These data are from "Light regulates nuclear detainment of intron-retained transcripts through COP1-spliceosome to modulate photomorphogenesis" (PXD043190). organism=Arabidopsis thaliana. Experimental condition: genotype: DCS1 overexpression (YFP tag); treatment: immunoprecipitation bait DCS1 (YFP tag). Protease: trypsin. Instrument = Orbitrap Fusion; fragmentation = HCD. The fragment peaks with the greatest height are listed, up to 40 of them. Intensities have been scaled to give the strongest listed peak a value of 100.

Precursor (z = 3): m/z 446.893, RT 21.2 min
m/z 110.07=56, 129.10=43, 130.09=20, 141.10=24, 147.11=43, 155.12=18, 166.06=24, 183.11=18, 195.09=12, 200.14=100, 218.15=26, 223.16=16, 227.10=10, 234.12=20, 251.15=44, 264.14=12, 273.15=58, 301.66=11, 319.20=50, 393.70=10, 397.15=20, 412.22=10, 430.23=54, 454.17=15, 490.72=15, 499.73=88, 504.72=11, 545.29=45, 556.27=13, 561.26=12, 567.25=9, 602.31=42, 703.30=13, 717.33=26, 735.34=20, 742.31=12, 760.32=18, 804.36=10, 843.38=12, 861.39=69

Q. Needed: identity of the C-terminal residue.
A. Lysine, symbol K.

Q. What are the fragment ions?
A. y1 +K 147.11, y2 +A 218.15, y3 +T 319.20, y5 +PE 545.29, y5(2+) 273.15, y6 +G 602.31, y6(2+) 301.66, y8 +SD 804.36, y9 +G 861.39, y10(2+) +H 499.73, y11(2+) +I 556.27, b11(2+) 561.26, y1-18 129.10, y1-17 130.09, y4-18 430.23, y5-18(2+) 264.14, y9-18 843.38, y10-18(2+) 490.72, a2 200.14, HG internal 195.09, IH-28 internal 223.16, PE internal 227.10, IH internal 251.15, HGSD internal 397.15, immonium H 110.07

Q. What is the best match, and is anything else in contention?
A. NIIHGSDGPETAK
Chance of being right: 99%
Not ruled out: nothing close

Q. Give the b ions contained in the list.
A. b11.

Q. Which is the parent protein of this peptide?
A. Nucleoside diphosphate kinase III, chloroplastic/mitochondrial (NDPK3, O49203), residues 199 to 211 (other genes whose proteins hold it: 5).